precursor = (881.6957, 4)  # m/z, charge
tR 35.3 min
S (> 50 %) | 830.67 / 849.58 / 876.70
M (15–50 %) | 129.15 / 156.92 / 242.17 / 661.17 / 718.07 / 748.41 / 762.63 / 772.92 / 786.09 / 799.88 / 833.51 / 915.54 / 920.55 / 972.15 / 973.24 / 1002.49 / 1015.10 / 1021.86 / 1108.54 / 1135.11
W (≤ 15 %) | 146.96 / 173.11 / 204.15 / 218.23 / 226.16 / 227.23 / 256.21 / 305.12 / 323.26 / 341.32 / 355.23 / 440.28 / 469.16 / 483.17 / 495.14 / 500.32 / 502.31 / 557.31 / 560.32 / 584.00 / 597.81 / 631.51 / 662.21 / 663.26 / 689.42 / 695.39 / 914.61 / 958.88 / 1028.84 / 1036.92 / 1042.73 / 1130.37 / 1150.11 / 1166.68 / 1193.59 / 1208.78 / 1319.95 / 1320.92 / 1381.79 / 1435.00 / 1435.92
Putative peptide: IKVPEQIKPSVSQPQPANSDNGTSTATSTNNNAK (prob. 0.99)
Intensity explained: 43%; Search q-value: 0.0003; Protein: Trinucleotide repeat-containing gene 6A protein (Tnrc6a, Q3UHK8); Location: 53-86; Organism: Mus musculus; Measured neutral mass: 3522.754 Da; Order not shown by the fragments: I1-K2, P4-Q6, I7-K8, P9-Q13, P14-Q15, P16-A17, N18-S19, D20-T23, S24-T25
Identified fragments: y1-H2O = 129.15; y1 = 146.96; y2 = 218.23; b2 = 242.17; b3-H2O = 323.26; b3 = 341.32; b8^2 = 469.16; y5 = 560.32; y6 = 661.17; y6 iso1 = 662.21; b6 = 695.39; b13^2 = 718.07; y7 = 748.41; b15^2 = 830.67; y8 = 849.58; b17^2 = 914.61; y9 = 920.55; b19^2 = 1015.10; y11 = 1108.54; y24-H2O^2 = 1193.59; b23^2 = 1208.78; b13 = 1435.00; b13 iso1 = 1435.92

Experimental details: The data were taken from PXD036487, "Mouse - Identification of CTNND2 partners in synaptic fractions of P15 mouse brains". Source organism: Mus musculus. Brain subcellular fractionation gave CHAPS-solubilised synaptic membranes; co-IP used anti-CTNND2 or IgG cross-linked to protein G magnetic beads; on-bead trypsin/LysC digestion; C18 StageTip desalting; LC-MS/MS on an Orbitrap Fusion. Recorded for this sample: strain: Swiss; material: brain synaptic membrane fraction; time: postnatal day 15. The protease used was trypsin. Acquisition details: instrument Orbitrap Fusion, fragmentation HCD. Expect fragment mass errors of up to 0.5 m/z.